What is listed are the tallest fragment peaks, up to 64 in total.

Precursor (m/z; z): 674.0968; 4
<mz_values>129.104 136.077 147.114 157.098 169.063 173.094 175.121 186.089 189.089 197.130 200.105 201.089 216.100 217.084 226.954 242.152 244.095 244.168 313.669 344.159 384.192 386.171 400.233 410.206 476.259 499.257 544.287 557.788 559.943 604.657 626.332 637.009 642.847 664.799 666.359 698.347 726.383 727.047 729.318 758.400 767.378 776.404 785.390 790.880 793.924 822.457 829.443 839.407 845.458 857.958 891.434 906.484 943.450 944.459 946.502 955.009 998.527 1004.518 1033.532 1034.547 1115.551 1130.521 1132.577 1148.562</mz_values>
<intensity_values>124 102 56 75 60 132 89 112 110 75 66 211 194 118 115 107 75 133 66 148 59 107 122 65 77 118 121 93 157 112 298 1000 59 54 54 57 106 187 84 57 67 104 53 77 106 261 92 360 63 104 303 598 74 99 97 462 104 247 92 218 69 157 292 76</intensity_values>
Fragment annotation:
175.121 → y1+ +R
400.233 → y3+ +PQ
626.332 → y5+ +PE
313.669 → y5++
822.457 → y7+ +PV
758.400 → y13++
793.924 → y14++ +A
829.443 → y15++ +A
857.958 → y16++ +G
906.484 → y17++ +P
604.657 → y17+++
955.009 → y18++ +P
637.009 → y18+++
998.527 → y19++ +S
201.089 → b2+ +AE
386.171 → b4+ +GQ
499.257 → b5+ +L
698.347 → b7+ +QA
785.390 → b8+ +S
1034.547 → b21++
946.502 → y18-NH3++
767.378 → b8-H2O+
173.094 → a2+
186.089 → internal GQ
197.130 → internal PV
200.105 → internal QA
242.152 → internal QL
384.192 → internal QASP
Best match: AEGQLQASPPGAAEGHLEKPVPEPQR, 99%
Calculated monoisotopic mass: 2692.3569 Da
Matched intensity: 53%
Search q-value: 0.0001
Observed mass: 2692.358 Da
Order taken from the database: A1-E2, G3-Q4, Q6-A7, E14-K19, P20-V21, P22-E23, P24-Q25
Further peaks fit a co-eluting peptide: SQQLDSNVTMPK, 2+, precursor 674.33. Ions: y1+ 147.114, b2+ 216.100, y2+ 244.168, b3+ 344.159, y4+ 476.259, y7+ 776.404, y8+ 891.434, y9+ 1004.518, y10+ 1132.577

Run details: Sample origin: Homo sapiens. Sample details: strain: HEK293T; material: cells. The digest was prepared with trypsin. These spectra were measured on Orbitrap Fusion Lumos.